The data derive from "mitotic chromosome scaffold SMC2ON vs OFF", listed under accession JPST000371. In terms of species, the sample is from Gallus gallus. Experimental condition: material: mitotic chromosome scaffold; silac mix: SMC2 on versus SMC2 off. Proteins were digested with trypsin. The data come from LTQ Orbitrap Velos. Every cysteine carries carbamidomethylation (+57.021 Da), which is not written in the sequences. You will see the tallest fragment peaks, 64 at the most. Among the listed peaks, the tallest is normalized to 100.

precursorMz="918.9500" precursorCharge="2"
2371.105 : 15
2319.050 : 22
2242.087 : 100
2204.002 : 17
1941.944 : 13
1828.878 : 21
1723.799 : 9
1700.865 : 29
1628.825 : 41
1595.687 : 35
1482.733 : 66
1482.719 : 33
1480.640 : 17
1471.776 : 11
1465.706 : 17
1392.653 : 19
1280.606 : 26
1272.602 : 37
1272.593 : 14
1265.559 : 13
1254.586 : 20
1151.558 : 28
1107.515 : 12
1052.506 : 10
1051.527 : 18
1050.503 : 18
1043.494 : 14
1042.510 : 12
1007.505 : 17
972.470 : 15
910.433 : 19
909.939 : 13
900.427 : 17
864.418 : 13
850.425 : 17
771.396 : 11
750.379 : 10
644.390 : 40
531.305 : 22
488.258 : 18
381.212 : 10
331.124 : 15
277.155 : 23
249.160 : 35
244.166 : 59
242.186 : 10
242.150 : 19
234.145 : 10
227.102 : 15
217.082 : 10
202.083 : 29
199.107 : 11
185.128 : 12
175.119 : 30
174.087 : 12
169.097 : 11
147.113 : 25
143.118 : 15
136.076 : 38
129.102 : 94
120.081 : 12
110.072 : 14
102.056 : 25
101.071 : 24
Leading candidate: IKDEAETWNYVAAGGGR
Chance of being right: 0.99
Backbone bonds with an ion: 9 of 16; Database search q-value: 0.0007; Measured neutral mass: 1835.885 Da; Residues the ladder does not order: D3-A5, Y10-V11, A12-G16
Interpreted peaks:
175.12: y1 +R
488.26: y6
750.38: y8 +YV
864.42: y9 +N
1050.50: y10 +W
1151.56: y11 +T
1280.61: y12 +E
1595.69: y15 +DEA
1723.80: y16 +K
242.19: b2 +IK
909.94: precursor-H2O²⁺
910.43: precursor-NH3²⁺
102.06: immonium E
136.08: immonium Y